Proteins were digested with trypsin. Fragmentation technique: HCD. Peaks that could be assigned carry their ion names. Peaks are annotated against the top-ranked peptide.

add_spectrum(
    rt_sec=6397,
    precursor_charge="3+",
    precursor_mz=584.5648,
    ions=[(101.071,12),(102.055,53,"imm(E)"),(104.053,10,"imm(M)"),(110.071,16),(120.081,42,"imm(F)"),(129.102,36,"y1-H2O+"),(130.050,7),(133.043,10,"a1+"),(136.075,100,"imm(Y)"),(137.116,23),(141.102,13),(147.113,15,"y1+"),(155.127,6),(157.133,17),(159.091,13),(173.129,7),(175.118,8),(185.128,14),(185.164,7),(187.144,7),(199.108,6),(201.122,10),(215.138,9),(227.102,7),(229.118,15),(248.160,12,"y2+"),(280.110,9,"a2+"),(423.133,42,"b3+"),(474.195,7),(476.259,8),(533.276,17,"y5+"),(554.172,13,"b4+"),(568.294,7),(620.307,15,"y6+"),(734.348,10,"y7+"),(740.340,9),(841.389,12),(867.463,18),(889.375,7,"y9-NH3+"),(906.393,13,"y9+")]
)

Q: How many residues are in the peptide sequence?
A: Residue count: 15.

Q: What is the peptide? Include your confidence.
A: C[Carbamidomethyl]FDMYEGDNSGPMTK
Assignment confidence: 0.99

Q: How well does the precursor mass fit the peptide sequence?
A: theoretical_mz=584.5618; error=+5.1 ppm.

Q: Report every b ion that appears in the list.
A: b3 and b4.